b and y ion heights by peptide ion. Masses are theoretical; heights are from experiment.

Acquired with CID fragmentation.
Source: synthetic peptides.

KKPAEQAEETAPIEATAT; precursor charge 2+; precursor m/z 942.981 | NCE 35
492.230 10 y5
554.330 30 b5
682.388 30 b6
697.370 50 b13^2+
702.367 240 y7
753.425 80 b7
761.891 210 b14^2+
773.404 60 y8
797.410 350 b15^2+
847.933 559 b16^2+
874.452 619 y9
882.468 100 b8
883.452 999 b17^2+
1003.494 30 y10
1011.511 100 b9
1112.558 110 b10
1132.537 20 y11
1183.595 549 b11
1203.574 10 y12
1331.633 10 y13
1393.732 120 b13
1522.775 40 b14
1593.812 30 b15
1628.765 70 y16

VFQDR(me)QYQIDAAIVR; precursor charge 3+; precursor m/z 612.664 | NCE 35
229.658 10 y4^2+
247.144 90 b2
274.187 70 y2
375.203 50 b3
379.232 50 y7^2+
387.271 180 y3
394.706 20 b6^2+
443.261 60 y8^2+
458.309 360 y4
476.238 150 b7^2+
490.230 80 b4
524.793 150 y9^2+
529.346 340 y5
540.267 999 b8^2+
588.822 110 y10^2+
596.809 829 b9^2+
644.373 889 y6
654.323 280 b10^2+
660.346 30 b5
673.881 70 y11^2+
689.841 240 b11^2+
725.360 180 b12^2+
731.394 230 y12^2+
757.457 659 y7
781.902 120 b13^2+
788.405 160 b6
795.423 859 y13^2+
831.436 60 b14^2+
868.958 80 y14^2+
885.515 190 y8
951.468 110 b7
1048.579 20 y9
1079.527 80 b8

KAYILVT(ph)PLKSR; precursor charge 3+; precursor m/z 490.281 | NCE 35
175.119 70 y1
182.105 20 b3^2+
195.627 10 y3^2+
200.139 60 b2
252.169 20 y4^2+
262.151 140 y2
295.189 20 b5^2+
300.695 929 y5^2+
344.723 40 b6^2+
363.203 30 b3
390.246 350 y3
391.202 130 y6^2+
435.230 40 b7^2+
440.736 569 y7^2+
476.287 190 b4
483.757 50 b8^2+
497.278 180 y8^2+
503.330 110 y4
540.299 20 b9^2+
553.820 210 y9^2+
589.371 220 b5
600.383 360 y5
604.346 40 b10^2+
635.352 609 y10^2+
647.862 40 b11^2+
670.871 999 y11^2+
688.439 150 b6
781.397 80 y6
869.453 10 b7
880.465 50 y7
993.549 40 y8
1079.590 20 b9

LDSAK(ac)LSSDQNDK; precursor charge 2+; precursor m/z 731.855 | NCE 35
229.118 20 b2
262.140 50 y2
316.150 30 b3
353.654 20 y6^2+
376.183 100 y3
379.208 30 b7^2+
387.187 70 b4
397.170 50 y7^2+
453.712 30 y8^2+
480.238 30 b9^2+
504.241 220 y4
538.765 90 y9^2+
544.267 210 b10^2+
557.293 250 b5
574.283 80 y10^2+
601.288 619 b11^2+
617.799 270 y11^2+
619.268 270 y5
670.377 480 b6
675.313 60 y12^2+
706.300 420 y6
757.409 90 b7
793.332 999 y7
844.441 70 b8
906.416 679 y8
959.468 120 b9
1076.522 230 y9
1087.527 70 b10
1147.559 60 y10
1201.570 50 b11
1234.591 50 y11
1316.596 90 b12

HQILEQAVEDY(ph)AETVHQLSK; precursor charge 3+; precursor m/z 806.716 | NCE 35
234.145 20 y2
238.147 20 y4^2+
246.650 10 b4^2+
266.125 100 b2
306.677 20 y5^2+
311.171 30 b5^2+
347.229 90 y3
356.211 20 y6^2+
375.201 80 b6^2+
379.209 70 b3
406.735 50 y7^2+
410.719 100 b7^2+
460.253 50 b8^2+
471.256 60 y8^2+
475.287 120 y4
492.293 90 b4
506.775 70 y9^2+
524.775 20 b9^2+
582.288 30 b10^2+
612.346 450 y5
621.336 180 b5
628.290 200 y10^2+
685.803 370 y11^2+
703.803 140 b11^2+
711.415 320 y6
739.322 120 b12^2+
749.394 300 b6
750.324 320 y12^2+
799.859 80 y13^2+
812.462 90 y7
820.431 310 b7
835.377 170 y14^2+
854.367 110 b14^2+
899.406 60 y15^2+
903.901 100 b15^2+
919.500 330 b8
941.505 160 y8
963.928 180 y16^2+
972.430 260 b16^2+
1012.542 200 y9
1020.470 400 y17^2+
1036.460 210 b17^2+
1048.542 170 b9
1077.012 999 y18^2+
1093.002 230 b18^2+
1136.518 110 b19^2+
1141.041 80 y19^2+
1163.569 80 b10
1255.572 90 y10
1370.599 110 y11
1406.599 70 b11
1477.636 20 b12
1499.641 30 y12
1606.678 10 b13
1806.795 20 b15

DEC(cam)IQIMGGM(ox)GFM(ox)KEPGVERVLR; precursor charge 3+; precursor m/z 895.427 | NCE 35
387.271 54 y3
405.107 297 b3
463.283 513 y8^2+
518.192 108 b4
527.804 81 y9^2+
591.851 54 y10^2+
646.250 108 b5
665.369 54 y11^2+
759.334 189 b6
767.414 108 y13^2+
771.484 81 y6
815.840 54 b14^2+
840.932 54 y14^2+
869.442 162 y15^2+
925.558 135 y8
928.888 27 b16^2+
947.396 27 b8
963.473 999 y17^2+
1020.015 783 y18^2+
1054.600 54 y9
1084.045 783 y19^2+
1140.587 270 y20^2+
1220.602 81 y21^2+
1255.581 108 b22^2+
1759.716 54 b15

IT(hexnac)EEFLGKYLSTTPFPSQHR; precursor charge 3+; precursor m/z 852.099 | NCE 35
312.664 60 y5^2+
434.725 250 y7^2+
485.249 40 y8^2+
527.268 30 y4
535.773 20 y9^2+
579.289 50 y10^2+
624.321 310 y5
635.831 20 y11^2+
676.304 10 b4
717.362 40 y12^2+
742.880 40 b11^2+
771.390 80 y6
781.410 50 y13^2+
809.920 60 y14^2+
823.372 20 b5
843.927 60 b13^2+
866.462 30 y15^2+
868.442 999 y7
939.997 60 y16^2+
965.988 10 b15^2+
969.490 80 y8
993.478 10 b7
1004.518 40 y17^2+
1014.514 30 b16^2+
1069.039 60 y18^2+
1070.538 40 y9
1157.570 50 y10
1190.589 30 b19^2+
1221.103 20 y19^2+
1270.654 20 y11
1484.752 150 b11
1686.847 20 b13

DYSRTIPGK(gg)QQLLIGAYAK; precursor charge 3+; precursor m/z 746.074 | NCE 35
381.213 60 y3
417.211 10 b7^2+
424.766 10 y8^2+
452.250 40 y4
488.795 20 y9^2+
509.272 240 y5
522.231 30 b4
552.824 30 y10^2+
566.791 60 b9^2+
622.356 230 y6
623.278 110 b5
630.820 30 b10^2+
673.893 50 y11^2+
694.849 70 b11^2+
702.404 110 y12^2+
735.440 210 y7
736.362 999 b6
750.930 10 y13^2+
751.392 20 b12^2+
807.472 30 y14^2+
807.934 50 b13^2+
833.415 40 b7
848.524 180 y8
857.996 20 y15^2+
864.476 70 b14^2+
890.437 40 b8
892.986 30 b15^2+
928.505 40 b16^2+
936.047 10 y16^2+
976.583 170 y9
979.563 30 y17^2+
1010.037 30 b17^2+
1045.555 50 b18^2+
1104.641 110 y10
1132.575 60 b9
1260.633 10 b10
1403.801 10 y12

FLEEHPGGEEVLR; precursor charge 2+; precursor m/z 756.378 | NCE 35
261.160 10 b2
387.271 20 y3
390.202 10 b3
428.730 30 y8^2+
497.259 50 y9^2+
516.314 40 y4
519.245 20 b4
561.781 30 y10^2+
626.302 40 y11^2+
656.304 300 b5
682.844 20 y12^2+
702.378 60 y6
759.400 30 y7
856.452 999 y8
993.511 130 y9
996.442 20 b9
1122.554 40 y10
1125.485 20 b10
1224.553 10 b11
1251.596 30 y11
1337.637 20 b12

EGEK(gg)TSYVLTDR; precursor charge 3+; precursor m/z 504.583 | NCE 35
175.119 170 y1
187.071 20 b2
252.642 140 y4^2+
290.146 140 y2
302.177 210 y5^2+
316.114 30 b3
330.153 10 b5^2+
373.669 20 b6^2+
383.708 140 y6^2+
391.194 999 y3
427.224 80 y7^2+
455.201 130 b7^2+
477.748 80 y8^2+
558.252 20 b4
561.277 300 b9^2+
598.817 20 y9^2+
603.346 609 y5
611.801 50 b10^2+
659.299 40 b5
663.338 20 y10^2+
669.315 30 b11^2+
746.332 40 b6
766.409 90 y6
853.441 10 y7
909.395 80 b7
1008.463 50 b8